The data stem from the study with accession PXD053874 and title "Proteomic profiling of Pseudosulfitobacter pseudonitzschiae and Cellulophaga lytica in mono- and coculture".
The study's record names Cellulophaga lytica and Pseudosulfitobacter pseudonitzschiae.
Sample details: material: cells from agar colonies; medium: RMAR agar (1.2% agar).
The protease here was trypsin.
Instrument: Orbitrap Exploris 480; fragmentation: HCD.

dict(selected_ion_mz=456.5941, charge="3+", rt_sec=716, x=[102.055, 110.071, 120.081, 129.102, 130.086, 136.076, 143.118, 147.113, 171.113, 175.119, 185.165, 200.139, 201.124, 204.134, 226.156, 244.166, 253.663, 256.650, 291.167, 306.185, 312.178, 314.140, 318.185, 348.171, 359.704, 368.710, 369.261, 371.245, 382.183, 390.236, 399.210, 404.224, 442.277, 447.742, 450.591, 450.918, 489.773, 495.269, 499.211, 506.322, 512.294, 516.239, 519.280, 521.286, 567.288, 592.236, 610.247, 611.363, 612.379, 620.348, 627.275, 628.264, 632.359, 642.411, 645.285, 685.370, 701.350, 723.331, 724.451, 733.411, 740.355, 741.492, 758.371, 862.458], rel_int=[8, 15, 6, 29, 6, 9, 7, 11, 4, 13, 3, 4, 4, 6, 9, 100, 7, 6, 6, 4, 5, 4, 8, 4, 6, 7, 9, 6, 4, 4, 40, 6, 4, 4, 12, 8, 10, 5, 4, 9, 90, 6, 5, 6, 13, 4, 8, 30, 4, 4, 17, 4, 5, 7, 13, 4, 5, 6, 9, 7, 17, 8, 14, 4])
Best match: RIVHETLEVSGK (0.99)
Theoretical neutral mass: 1366.7569 Da | Matched intensity: 26% | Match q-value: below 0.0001 | Taxon: Cellulophaga lytica
Fragment matches: 147.113 is y1, 204.134 is y2, 291.167 is y3, 390.236 is y4, 519.280 is y5, 632.359 is y6, 733.411 is y7, 862.458 is y8, 369.261 is b3, 506.322 is b4, 253.663 is b4++, 318.185 is b5++, 368.710 is b6++, 489.773 is b8++, 129.102 is y1-H2O, 130.086 is y1-NH3, 359.704 is b6-H2O++, 450.591 is p-H2O+++, 450.918 is p-NH3+++, 102.055 is Imm-E, 110.071 is Imm-H
Further peaks fit a co-eluting peptide: EDKSGQLVLSHR (3+, m/z 456.92): 175.119 is y1, 312.178 is y2, 399.210 is y3, 512.294 is y4, 611.363 is y5, 645.285 is b6, 724.451 is y6, 758.371 is b7